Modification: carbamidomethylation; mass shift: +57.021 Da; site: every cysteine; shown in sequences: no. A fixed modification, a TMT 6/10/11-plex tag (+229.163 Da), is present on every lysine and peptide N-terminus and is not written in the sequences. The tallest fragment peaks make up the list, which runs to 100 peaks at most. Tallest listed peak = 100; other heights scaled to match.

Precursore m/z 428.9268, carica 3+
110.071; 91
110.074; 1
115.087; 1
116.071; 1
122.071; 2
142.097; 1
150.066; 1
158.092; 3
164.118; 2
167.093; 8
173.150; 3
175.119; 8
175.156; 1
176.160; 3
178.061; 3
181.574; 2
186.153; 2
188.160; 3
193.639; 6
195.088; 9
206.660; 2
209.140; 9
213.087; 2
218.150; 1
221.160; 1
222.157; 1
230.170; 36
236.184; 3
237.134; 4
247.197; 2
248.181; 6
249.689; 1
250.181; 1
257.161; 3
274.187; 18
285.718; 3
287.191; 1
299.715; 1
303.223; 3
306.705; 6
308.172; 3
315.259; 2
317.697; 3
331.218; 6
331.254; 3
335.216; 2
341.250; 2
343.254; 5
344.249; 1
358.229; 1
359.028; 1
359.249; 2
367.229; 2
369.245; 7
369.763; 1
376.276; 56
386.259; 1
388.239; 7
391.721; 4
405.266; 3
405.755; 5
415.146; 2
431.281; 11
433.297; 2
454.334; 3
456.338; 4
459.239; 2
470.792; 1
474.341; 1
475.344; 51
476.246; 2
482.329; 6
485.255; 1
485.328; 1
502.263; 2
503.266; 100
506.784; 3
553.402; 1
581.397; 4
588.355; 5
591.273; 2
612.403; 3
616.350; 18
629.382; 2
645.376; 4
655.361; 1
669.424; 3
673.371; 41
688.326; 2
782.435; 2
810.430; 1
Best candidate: TGDLGHVK
Match confidence: firm
PTMs: only the fixed ones; Chemical formula: C51[13C]8H99N13[15N]2O16; Protein's organism: Mus musculus; Measured neutral mass: 1283.759 Da
Marked peaks:
376.276 y1
475.344 y2
612.403 y3
306.705 y3²⁺
669.424 y4
335.216 y4²⁺
331.218 b1
388.239 b2
503.266 b3
616.350 b4
673.371 b5
810.430 b6
359.249 y1-NH3
485.255 b3-H2O
655.361 b5-H2O
303.223 a1
588.355 a4
645.376 a5
782.435 a6
167.093 GH-CO internal
195.088 GH internal
209.140 HV-CO internal
237.134 HV internal
308.172 LGH internal
110.071 imm(H)
230.170 cleaved tag

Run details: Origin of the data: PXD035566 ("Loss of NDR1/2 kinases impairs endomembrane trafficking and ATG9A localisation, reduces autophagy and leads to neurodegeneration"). The sample originates from Mus musculus. The sample: strain: C57BL/6J background; material: hippocampus; time: postnatal day 20; extract: total proteome (phospho-enrichment flow-through), high-pH reversed-phase fraction; tmt mix: 5 control and 5 Ndr1/2 double knockout hippocampi; fraction: high-pH fraction 4. Digestion protease: trypsin. Fragmentation by HCD; spectra measured on Orbitrap Eclipse.